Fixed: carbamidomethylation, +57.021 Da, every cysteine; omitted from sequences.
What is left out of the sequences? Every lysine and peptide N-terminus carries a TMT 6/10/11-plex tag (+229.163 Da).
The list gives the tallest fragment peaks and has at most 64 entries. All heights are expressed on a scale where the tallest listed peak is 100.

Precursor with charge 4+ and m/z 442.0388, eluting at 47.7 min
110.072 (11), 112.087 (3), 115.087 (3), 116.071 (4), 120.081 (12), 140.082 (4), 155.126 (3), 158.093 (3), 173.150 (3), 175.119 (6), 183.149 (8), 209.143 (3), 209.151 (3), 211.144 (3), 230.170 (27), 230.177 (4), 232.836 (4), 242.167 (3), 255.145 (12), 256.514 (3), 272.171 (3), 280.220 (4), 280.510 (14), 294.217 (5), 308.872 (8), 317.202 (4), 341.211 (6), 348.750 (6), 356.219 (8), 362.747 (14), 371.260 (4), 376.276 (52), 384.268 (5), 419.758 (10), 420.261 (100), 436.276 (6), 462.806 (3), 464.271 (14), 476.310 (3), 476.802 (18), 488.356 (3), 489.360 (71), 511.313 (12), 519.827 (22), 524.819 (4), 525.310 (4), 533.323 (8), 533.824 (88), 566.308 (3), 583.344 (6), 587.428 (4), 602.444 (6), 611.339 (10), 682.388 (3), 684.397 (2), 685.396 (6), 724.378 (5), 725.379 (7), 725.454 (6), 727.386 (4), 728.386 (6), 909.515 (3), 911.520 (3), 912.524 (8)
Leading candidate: KHDLNPLIK
Posterior probability: 99%
Lower-ranked matches: none
Molecular formula: C73[13C]12H144N17[15N]3O19 | Calculated monoisotopic mass: 1764.1230 Da | Precursor error: +1.7 ppm | Backbone bonds with an ion: 8 of 8 | From protein: Cation-independent mannose-6-phosphate receptor (IGF2R, P11717) | Protein positions: 183-191 | Species: Homo sapiens | Order taken from the database: none
Fragment ions: 110.07 -> imm H, 183.15 -> internal-PL-CO, 211.14 -> internal-PL, 230.17 -> intact tag, 242.17 -> b2^3, 280.51 -> b3^3, 294.22 -> b1^2, 356.22 -> b5^3, 362.75 -> b2^2, 376.28 -> y1, 420.26 -> b3^2, 476.80 -> b4^2, 489.36 -> y2, 524.82 -> b5-H2O^2, 525.31 -> b5-NH3^2, 533.82 -> b5^2, 587.43 -> b1, 602.44 -> y3

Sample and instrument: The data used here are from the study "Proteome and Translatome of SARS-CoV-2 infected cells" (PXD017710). Derived from Homo sapiens. Recorded for this sample: run type: fraction series; material: cells; fraction: 7. Digestion enzyme: trypsin. Instrument: Q Exactive HF (fragmentation by HCD).